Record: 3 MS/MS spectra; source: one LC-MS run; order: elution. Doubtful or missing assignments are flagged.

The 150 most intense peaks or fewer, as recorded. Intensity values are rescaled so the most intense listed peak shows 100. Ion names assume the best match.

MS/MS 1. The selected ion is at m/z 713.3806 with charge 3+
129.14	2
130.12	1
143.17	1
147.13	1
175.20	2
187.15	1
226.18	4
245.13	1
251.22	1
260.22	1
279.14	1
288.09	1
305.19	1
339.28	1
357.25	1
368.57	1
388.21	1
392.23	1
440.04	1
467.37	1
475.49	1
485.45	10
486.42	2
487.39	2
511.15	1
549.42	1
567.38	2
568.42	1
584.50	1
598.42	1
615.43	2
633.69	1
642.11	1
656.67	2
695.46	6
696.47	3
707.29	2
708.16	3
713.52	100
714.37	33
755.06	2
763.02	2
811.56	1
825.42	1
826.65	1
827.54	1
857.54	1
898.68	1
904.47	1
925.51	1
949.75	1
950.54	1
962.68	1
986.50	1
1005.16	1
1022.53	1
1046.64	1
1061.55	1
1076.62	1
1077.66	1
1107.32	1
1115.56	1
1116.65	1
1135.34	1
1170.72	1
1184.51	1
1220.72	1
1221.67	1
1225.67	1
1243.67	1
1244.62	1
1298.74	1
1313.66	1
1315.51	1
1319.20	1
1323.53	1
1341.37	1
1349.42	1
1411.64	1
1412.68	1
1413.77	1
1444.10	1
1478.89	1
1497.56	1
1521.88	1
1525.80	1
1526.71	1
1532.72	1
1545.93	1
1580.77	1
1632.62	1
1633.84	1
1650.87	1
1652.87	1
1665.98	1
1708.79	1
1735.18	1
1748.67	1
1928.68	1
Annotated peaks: no assignments
Best hit: no confident match

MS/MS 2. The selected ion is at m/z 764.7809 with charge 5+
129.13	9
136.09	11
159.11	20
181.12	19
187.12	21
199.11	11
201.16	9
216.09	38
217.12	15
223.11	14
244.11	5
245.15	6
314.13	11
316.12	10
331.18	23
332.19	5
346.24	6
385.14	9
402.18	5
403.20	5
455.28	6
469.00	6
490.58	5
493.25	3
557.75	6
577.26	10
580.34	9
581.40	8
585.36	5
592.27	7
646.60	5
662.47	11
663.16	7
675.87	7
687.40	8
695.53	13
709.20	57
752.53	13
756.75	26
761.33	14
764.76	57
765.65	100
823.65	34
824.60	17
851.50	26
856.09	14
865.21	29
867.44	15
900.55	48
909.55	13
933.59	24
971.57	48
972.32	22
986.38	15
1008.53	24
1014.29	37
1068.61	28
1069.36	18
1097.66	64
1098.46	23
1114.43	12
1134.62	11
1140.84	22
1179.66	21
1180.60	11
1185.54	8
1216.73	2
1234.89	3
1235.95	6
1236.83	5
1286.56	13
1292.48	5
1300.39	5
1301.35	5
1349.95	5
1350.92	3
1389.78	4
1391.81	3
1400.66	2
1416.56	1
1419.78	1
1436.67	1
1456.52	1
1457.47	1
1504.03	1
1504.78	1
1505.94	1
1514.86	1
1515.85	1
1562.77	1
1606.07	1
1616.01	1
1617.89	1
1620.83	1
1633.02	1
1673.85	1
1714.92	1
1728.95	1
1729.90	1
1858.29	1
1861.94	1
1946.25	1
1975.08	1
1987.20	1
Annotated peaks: no assignments
Best hit: unassigned

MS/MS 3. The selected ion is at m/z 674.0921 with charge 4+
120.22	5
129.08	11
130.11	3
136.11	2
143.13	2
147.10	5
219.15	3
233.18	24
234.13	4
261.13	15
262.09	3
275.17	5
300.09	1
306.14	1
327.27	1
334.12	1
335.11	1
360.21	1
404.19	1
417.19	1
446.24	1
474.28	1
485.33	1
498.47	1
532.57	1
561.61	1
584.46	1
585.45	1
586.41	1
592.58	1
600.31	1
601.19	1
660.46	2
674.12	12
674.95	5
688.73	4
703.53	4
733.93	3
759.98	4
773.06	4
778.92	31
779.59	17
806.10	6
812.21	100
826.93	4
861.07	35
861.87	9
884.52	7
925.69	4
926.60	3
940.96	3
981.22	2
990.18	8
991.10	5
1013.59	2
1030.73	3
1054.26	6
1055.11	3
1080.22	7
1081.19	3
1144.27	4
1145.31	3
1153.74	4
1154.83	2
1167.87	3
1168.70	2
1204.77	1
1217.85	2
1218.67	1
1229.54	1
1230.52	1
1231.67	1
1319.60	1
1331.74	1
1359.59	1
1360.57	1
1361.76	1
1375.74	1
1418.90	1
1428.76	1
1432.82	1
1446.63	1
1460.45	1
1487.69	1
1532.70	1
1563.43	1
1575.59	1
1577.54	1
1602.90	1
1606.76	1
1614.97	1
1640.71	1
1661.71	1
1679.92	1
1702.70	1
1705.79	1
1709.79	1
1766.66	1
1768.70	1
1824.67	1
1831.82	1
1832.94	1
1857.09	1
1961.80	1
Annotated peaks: no assignments
Best hit: no reliable match

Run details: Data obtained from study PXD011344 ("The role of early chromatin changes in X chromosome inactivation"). Origin (species): Mus musculus. Sample conditions: strain: TX1072 female embryonic stem cell line or derived clone; material: embryonic stem cell nuclear extract; extract: anti-FLAG immunoprecipitation, on-bead digest. Protease used: trypsin. Recorded with HCD fragmentation (instrument: Orbitrap Fusion). Fragment masses are of low resolution, good to about 0.5 m/z.